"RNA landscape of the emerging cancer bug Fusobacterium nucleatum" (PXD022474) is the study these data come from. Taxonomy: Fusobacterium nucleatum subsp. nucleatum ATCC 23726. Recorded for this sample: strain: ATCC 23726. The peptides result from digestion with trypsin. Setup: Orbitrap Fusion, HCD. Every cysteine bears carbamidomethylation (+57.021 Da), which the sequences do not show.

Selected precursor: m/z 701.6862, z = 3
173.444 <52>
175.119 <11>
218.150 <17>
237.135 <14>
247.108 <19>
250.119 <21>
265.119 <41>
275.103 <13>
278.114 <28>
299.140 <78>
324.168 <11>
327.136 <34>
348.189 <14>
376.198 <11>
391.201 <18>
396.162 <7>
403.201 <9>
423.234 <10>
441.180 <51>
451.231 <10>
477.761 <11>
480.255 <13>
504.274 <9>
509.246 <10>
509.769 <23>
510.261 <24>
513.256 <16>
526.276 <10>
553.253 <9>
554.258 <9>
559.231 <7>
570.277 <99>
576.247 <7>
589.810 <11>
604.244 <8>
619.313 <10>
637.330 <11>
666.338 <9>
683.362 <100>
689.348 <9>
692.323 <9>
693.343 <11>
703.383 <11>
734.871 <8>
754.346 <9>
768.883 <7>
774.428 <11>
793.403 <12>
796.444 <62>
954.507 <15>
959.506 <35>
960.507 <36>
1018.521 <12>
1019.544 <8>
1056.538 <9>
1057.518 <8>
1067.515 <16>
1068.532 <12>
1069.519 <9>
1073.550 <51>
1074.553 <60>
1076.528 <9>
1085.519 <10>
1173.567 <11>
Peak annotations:
218.150  y2
265.119  a2
275.103  b2-H2O
477.761  y9-CH4SO 2+
509.769  y9 2+
666.338  y12 2+
703.383  y6
734.871  y13 2+
754.346  b7-H2O
774.428  y7
1018.521  y9
1057.518  a10
1067.515  b10-H2O
1085.519  b10
Peptide: EYGVSVHVVDPM(+15.99)ADKIEAK
Posterior probability: 90%
Lower-ranked matches: none found
Elemental formula: C92H147N23O31S | Calculated mass: 2102.0354 Da | Intensity explained: 15% | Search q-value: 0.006 | From protein: Nucleotide sugar dehydrogenase (wbtE, D5RFH2) | Organism: Fusobacterium nucleatum | Neutral mass: 2102.037 Da | Order not fixed by the main ion series: E1-V6, V8-D10, P11-M12, D14-E17, A18-K19